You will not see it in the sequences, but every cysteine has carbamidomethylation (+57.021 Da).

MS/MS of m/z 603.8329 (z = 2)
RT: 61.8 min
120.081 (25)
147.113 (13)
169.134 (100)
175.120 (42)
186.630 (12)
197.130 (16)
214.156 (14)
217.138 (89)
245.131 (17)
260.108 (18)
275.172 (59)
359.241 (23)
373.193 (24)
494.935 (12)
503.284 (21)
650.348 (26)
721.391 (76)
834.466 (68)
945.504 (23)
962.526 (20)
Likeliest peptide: IMQIAFLN(deam)GAK (98%)
PTMs: deamidation on N8 | Error: +2.8 ppm | Measured neutral mass: 1205.651 Da | Residues the ladder does not order: I1-M2, L7-N8, G9-A10
Annotated peaks:
217.138 a(2)+
721.391 y(7)+
834.466 y(8)+
275.172 y(3)+
650.348 y(6)+
120.081 imm. F
373.193 b(3)+
945.504 y(9)-NH3+
503.284 y(5)+
962.526 y(9)+
260.108 int(MQ)
245.131 b(2)+
147.113 y(1)+

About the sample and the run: The specimen is from Brucella abortus. Recorded for this sample: strain: 104-M; material: cells. Cleaved with trypsin. What were the spectra measured on? Q Exactive.